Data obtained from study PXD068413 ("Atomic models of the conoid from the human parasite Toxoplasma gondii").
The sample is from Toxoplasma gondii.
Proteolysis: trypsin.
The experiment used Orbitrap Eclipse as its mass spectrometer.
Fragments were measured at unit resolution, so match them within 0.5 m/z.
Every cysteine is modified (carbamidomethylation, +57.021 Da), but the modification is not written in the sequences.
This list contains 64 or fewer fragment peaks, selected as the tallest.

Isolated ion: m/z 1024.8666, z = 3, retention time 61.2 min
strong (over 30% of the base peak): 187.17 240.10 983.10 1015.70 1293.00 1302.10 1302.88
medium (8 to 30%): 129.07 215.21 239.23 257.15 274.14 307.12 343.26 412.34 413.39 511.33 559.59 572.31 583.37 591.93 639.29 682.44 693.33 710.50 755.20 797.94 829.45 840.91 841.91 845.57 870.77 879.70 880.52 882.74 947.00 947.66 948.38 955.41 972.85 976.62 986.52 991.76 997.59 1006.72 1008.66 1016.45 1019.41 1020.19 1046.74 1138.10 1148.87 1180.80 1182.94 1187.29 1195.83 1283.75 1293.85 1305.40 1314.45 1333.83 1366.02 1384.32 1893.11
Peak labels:
ion	m/z
y2+	307.12
y4+	583.37
y5+	682.44
y6+	845.57
y9+	1195.83
y15+	1893.11
y15++	947.00
y17++	1046.74
y22++	1302.10
y23++	1366.02
b2+	215.21
b3+	343.26
b11+	1180.80
b12++	639.29
b21+++	797.94
b25+++	976.62
y1-H2O+	129.07
y22-H2O++	1293.00
b21-H2O++	1187.29
a2+	187.17
Proposed sequence: TIQKPSINVQAPIDEKDNVHYVYICK
Est. probability: 99%
Competing matches: none in contention
Mods: only the fixed ones
Chemical formula: C137H218N36O42S
Calculated mass: 3071.5750 Da
Mass error: +1.0 ppm
Intensity explained: 36%
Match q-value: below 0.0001
Protein: Methyltransferase, putative (TGME49_310070, A0A125YVY6)
Position in protein: 175-200
Organism: Toxoplasma gondii
Residues the ladder does not order: T1-I2, P5-V9, Q10-A11, I13-D17, N18-H20, Y23-I24